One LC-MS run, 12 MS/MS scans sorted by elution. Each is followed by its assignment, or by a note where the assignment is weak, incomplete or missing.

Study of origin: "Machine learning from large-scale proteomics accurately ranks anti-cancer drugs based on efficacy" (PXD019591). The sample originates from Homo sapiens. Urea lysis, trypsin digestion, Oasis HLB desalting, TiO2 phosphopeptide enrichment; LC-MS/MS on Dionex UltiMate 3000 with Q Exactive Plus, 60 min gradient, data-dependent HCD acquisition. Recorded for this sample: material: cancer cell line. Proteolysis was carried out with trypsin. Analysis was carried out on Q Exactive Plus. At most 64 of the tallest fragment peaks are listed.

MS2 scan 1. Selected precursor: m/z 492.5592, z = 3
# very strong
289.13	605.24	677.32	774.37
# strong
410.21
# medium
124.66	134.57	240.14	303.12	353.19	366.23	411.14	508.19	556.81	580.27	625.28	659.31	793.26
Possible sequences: {"RSS(ph)PPPPPSGSSSR": 0.60, "RS(ph)SPPPPPSGSSSR": 0.30}
Protein match: Zinc finger protein 318 (ZNF318, Q5VUA4)
Residues: 38-51
Observed mass: 1474.656 Da
Matched peaks for the first candidate: y7 (677.32) | y8 (774.37) | b5 (605.24) | b4-H3PO4 (410.21) | y7-H2O (659.31) | b4 (508.19) | b5²⁺ (303.12) | b3 (411.14) | y6 (580.27)

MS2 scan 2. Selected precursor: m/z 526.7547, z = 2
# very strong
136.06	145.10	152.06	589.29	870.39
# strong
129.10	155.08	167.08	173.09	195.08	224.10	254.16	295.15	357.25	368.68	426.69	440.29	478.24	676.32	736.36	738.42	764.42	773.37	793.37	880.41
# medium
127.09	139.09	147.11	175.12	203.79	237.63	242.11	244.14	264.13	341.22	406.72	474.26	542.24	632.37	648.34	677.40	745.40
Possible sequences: {"ATSGPTT(ph)PLK": 0.98}
Modified residues: phosphorylation on T7
Chemical formula: C42H74N11O18P
Protein match: Uncharacterized protein C6orf132 (C6orf132, Q5T0Z8)
Residues: 675-684
Observed mass: 1051.495 Da
Order taken from the database: A1-T2, P5-T7, P8-L9
Matched peaks: a2 (145.10) | y3 (357.25) | y4-H3PO4 (440.29) | y6 (736.36) | b2-H2O (155.08) | b2 (173.09) | y8 (880.41) | y1-H2O (129.10) | y6²⁺ (368.68) | y7 (793.37) | b3-H2O (242.11) | y1 (147.11)

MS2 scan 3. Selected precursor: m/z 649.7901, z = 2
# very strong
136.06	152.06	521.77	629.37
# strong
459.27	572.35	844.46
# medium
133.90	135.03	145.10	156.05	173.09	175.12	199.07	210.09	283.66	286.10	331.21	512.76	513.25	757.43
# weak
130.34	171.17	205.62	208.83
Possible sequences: {"ASS(ph)ESQGLGAGVR": 0.80, "AS(ph)SESQGLGAGVR": 0.20}
Observed mass: 1297.566 Da
Matched peaks for the first candidate: y11-H3PO4²⁺ (521.77) | y7 (629.37) | y5 (459.27) | y9 (844.46) | y6 (572.35) | y8 (757.43) | y3 (331.21) | y1 (175.12)

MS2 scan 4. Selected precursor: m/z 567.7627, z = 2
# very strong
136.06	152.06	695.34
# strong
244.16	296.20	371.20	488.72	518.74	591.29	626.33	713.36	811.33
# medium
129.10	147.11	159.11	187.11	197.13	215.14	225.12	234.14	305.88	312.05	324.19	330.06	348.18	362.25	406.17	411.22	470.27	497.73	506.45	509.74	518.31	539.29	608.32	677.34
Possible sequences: {"(pyro)-QLVSSS(ph)VHSK": 0.80, "(pyro)-QLVSS(ph)SVHSK": 0.20}
Protein match: Cdc42 effector protein 4 (CDC42EP4, Q9H3Q1)
Residues: 6-15
Observed mass: 1133.511 Da
Matched peaks for the first candidate: y7-H3PO4 (713.36) | y6-H3PO4 (626.33) | a3 (296.20) | y3 (371.20) | y7 (811.33) | b3 (324.19) | y1-H2O (129.10) | y5-H3PO4 (539.29) | y2 (234.14) | y4 (470.27) | b2 (225.12) | y1 (147.11) | b4 (411.22) | a2 (197.13) | y7²⁺ (406.17)

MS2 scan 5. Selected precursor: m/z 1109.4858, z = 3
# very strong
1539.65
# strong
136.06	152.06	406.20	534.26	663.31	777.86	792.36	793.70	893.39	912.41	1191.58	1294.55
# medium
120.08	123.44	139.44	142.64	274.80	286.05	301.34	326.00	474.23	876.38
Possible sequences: {"AAFTTPDHAPLS(ph)PQSSVASSGSEQTEEQGSSR": 0.70, "AAFTTPDHAPLSPQS(ph)SVASSGSEQTEEQGSSR": 0.10}
Observed mass: 3325.436 Da
Matched peaks for the first candidate: y15 (1539.65) | y4 (406.20) | b12-H3PO4 (1191.58) | y8 (893.39) | b9 (912.41) | y12 (1294.55) | y6 (663.31) | y5 (534.26) | b5-H2O (474.23) | imm F (120.08)

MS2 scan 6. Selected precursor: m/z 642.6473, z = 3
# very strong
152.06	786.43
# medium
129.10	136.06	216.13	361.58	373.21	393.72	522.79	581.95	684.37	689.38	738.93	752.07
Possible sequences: {"T(ph)PLSQSM(ox)SVLPTSKPEK": 0.35, "TPLSQSM(ox)S(ph)VLPTSKPEK": 0.10, "TPLS(ph)QSM(ox)SVLPTSKPEK": 0.10, "TPLSQS(ph)M(ox)SVLPTSKPEK": 0.05}
Observed mass: 1924.920 Da
Matched peaks for the first candidate: y7 (786.43) | y7²⁺ (393.72) | y6 (689.38) | y3 (373.21) | y1-H2O (129.10) | internal SK (216.13)

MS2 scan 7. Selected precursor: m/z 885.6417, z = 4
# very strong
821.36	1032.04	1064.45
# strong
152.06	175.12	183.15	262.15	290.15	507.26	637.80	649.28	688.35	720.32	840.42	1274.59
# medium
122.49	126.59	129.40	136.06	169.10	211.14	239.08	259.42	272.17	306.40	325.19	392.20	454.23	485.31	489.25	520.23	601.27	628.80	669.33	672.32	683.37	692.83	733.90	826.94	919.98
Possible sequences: {"APVSSTESVIQSNT(ph)PT(ph)PPPSQPLNETAEEESR": 0.15, "APVSSTES(ph)VIQSNTPT(ph)PPPSQPLNETAEEESR": 0.10, "APVSSTES(ph)VIQSNT(ph)PTPPPSQPLNETAEEESR": 0.10, "APVSSTESVIQS(ph)NTPT(ph)PPPSQPLNETAEEESR": 0.05}
Observed mass: 3538.538 Da
Matched peaks for the first candidate: y9 (1064.45) | y7 (821.36) | y6 (720.32) | y5 (649.28) | y11 (1274.59) | y11²⁺ (637.80) | internal PL-CO (183.15) | internal PPPSQ (507.26) | b9-H2O (840.42) | y1 (175.12) | y2 (262.15) | y11-H2O²⁺ (628.80) | internal PLN (325.19) | internal PLNE (454.23) | b7 (672.32) | y4 (520.23) | internal PL (211.14) | b2 (169.10)

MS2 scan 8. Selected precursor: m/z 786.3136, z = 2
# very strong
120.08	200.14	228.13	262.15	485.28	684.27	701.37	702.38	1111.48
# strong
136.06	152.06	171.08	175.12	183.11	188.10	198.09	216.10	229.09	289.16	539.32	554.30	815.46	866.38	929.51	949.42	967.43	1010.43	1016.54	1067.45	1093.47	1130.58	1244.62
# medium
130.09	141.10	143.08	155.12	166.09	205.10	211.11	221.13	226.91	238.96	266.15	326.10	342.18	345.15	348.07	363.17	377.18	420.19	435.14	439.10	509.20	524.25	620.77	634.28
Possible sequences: {"NTFGSTS(ph)LC(cam)FDSR": 0.90, "NTFGST(ph)SLC(cam)FDSR": 0.05}
Modified residues: phosphorylation on S7 and carbamidomethylation on C9
Chemical formula: C62H95N18O26PS
Protein match: Exophilin-5 (EXPH5, Q8NEV8)
Residues: 314-326
Observed mass: 1570.613 Da
Order taken from the database: N1-T2, S5-L8
Matched peaks for the first candidate: y2 (262.15) | imm F (120.08) | y10-H3PO4 (1111.48) | y5 (684.27) | a2 (188.10) | b2 (216.10) | y7-H3PO4 (866.38) | y1 (175.12) | y8-H3PO4 (967.43) | b2-H2O (198.09) | y4 (524.25) | b3-H2O (345.15) | b3 (363.17) | y3 (377.18) | b4 (420.19)

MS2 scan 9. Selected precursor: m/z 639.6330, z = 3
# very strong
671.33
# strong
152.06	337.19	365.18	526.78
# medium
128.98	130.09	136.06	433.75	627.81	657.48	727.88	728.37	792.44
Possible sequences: {"(pyro)-QLS(ph)ALSSDGEGQGRPVPR": 0.90}
Modified residues: cyclisation to pyroglutamate on the N-terminus and phosphorylation on S3
Chemical formula: C76H126N25O31P
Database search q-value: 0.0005
Protein match: ATP-binding cassette sub-family C member 3 (ABCC3, O15438)
Residues: 906-923
Observed mass: 1915.877 Da
Order taken from the database: Q1-A4, S7-D8, G9-E10, G11-R18
Matched peaks: y13²⁺ (671.33) | y10²⁺ (526.78) | b4-H3PO4 (365.18) | y12²⁺ (627.81) | y14²⁺ (727.88) | y8²⁺ (433.75) | y7-NH3 (792.44)

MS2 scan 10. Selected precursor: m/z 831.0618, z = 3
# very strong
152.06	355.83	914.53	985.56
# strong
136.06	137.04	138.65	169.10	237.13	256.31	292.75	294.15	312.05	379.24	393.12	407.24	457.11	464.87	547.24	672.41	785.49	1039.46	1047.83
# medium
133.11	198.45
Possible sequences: {"VHGLPTTS(ph)PSGM(ox)NMAELAQQVVK": 0.55, "VHGLPTT(ph)SPSGM(ox)NMAELAQQVVK": 0.10, "VHGLPTTSPS(ph)GM(ox)NMAELAQQVVK": 0.10, "VHGLPT(ph)TSPSGM(ox)NMAELAQQVVK": 0.05}
Protein match: Transcription factor EB (TFEB, P19484)
Residues: 325-347
Observed mass: 2490.164 Da
Matched peaks for the first candidate: y9 (985.56) | y8 (914.53) | b3 (294.15) | b4 (407.24) | a4 (379.24) | y7 (785.49) | y6 (672.41) | b10-H2O (1039.46) | b2 (237.13)

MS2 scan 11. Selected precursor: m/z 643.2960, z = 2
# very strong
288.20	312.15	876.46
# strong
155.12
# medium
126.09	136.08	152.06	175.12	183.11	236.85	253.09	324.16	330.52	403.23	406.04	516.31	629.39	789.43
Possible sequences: {"S(ph)LESC(cam)LLDLR": 0.99}
Modified residues: phosphorylation on S1 and carbamidomethylation on C5
Chemical formula: C50H89N14O21PS
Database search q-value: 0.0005
Protein match: Protein FAM83H (FAM83H, Q6ZRV2)
Residues: 785-794
Observed mass: 1284.577 Da
Order taken from the database: S1-E3
Matched peaks: y7 (876.46) | y2 (288.20) | b3-H3PO4 (312.15) | y6 (789.43) | b2-H3PO4 (183.11) | y3 (403.23) | y5 (629.39) | y4 (516.31) | y1 (175.12) | a2 (253.09)

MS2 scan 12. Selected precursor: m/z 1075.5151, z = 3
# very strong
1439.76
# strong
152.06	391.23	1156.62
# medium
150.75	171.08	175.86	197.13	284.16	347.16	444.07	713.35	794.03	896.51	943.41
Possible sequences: {"VLQESADMS(ph)PASSTTSLPVSPLTEEPVPFK": 0.30, "VLQES(ph)ADMSPASSTTSLPVSPLTEEPVPFK": 0.05, "VLQESADMSPAS(ph)STTSLPVSPLTEEPVPFK": 0.05, "VLQESADMSPASS(ph)TTSLPVSPLTEEPVPFK": 0.05}
Observed mass: 3223.523 Da
Matched peaks for the first candidate: y13 (1439.76) | y10 (1156.62) | y3 (391.23) | internal PV (197.13) | internal PVS (284.16) | b9-H3PO4 (943.41) | internal ASST (347.16)